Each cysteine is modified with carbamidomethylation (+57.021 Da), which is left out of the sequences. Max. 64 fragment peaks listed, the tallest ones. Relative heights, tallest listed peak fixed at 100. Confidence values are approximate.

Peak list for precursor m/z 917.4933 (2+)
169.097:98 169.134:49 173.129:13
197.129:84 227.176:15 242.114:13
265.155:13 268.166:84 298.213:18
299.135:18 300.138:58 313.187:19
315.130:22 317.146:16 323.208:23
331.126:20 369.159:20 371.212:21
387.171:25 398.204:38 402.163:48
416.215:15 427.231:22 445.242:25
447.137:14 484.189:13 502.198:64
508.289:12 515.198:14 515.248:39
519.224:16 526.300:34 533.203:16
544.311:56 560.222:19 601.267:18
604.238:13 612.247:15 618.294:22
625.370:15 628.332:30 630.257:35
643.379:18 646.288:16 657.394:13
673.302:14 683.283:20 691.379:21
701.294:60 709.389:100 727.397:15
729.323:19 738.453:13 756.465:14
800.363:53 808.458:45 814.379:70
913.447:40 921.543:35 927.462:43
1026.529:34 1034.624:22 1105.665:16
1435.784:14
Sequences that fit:
#1 VPAMSDQAIIVKGTGTVF - 0.99
PTMs: none | Monoisotopic mass: 1832.9706 Da | Precursor mass error: +0.8 ppm | Explained intensity: 51% | Bonds covered: 10 of 17 | Organism: Caenorhabditis elegans
Assigned peaks: 265.155 (y2); 709.389 (y7); 808.458 (y8); 921.543 (y9); 1034.624 (y10); 1105.665 (y11); 1435.784 (y14); 197.129 (b2); 268.166 (b3); 601.267 (b6); 729.323 (b7); 800.363 (b8); 913.447 (b9); 1026.529 (b10); 691.379 (y7-H2O); 169.134 (a2); 298.213 (internal AII); 300.138 (internal PAM); 313.187 (internal QAI); 315.130 (internal DQA); 317.146 (internal GTGT); 331.126 (internal SDQ); 387.171 (internal PAMS); 402.163 (internal SDQA); 502.198 (internal PAMSD); 630.257 (internal PAMSDQ)

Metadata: Biological source: Caenorhabditis elegans. Conditions of this sample: strain: syp-4::ha(ie29); gfp::cosa-1(meIs8); genotype: HA-tagged SYP-4, GFP-tagged COSA-1; material: meiotic nuclei from germline; time: young adult (48 hours after L1); medium: peptone-enriched nematode growth medium with E. coli OP50; treatment: bait: anti-HA antibody (SYP-4::HA); extract: anti-HA immunoprecipitation, in-gel digestion. Enzyme used for proteolysis: chymotrypsin.